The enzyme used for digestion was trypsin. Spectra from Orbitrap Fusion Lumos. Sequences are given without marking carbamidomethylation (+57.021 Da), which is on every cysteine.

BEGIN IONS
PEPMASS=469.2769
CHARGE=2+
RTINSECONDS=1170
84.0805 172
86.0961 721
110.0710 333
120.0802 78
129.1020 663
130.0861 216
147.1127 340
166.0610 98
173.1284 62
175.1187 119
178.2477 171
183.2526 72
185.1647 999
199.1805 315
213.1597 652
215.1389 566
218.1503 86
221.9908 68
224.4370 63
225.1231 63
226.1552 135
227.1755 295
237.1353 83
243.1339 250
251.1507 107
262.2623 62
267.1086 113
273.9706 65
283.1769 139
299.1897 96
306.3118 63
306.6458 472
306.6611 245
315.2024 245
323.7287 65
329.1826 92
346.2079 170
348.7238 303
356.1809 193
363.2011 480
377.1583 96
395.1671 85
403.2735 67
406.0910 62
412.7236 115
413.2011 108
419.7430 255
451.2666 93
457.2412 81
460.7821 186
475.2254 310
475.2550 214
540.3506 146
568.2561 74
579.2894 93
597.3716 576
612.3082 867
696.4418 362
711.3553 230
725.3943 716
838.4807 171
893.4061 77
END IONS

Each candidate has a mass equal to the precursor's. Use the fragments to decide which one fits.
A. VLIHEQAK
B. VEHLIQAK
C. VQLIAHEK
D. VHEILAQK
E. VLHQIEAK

A = VLIHEQAK. For the b and y ions, the match counts are 11 for A, 5 for B, 3 for C, 5 for D and 7 for E.

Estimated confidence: high
Annotation:
84.0805,imm K-NH3
86.0961,imm L/I
110.0710,imm H
129.1020,y1-H2O
130.0861,y1-NH3
147.1127,y1
185.1647,a2
199.1805,LI-CO internal
213.1597,b2
218.1503,y2
227.1755,LI internal
251.1507,IH internal
267.1086,HE internal
306.6611,y5++
329.1826,y3-NH3
346.2079,y3
363.2011,y6++
377.1583,HEQ-H2O internal
395.1671,HEQ internal
419.7430,y7++
457.2412,y4-H2O
475.2550,y4
612.3082,y5
725.3943,y6
838.4807,y7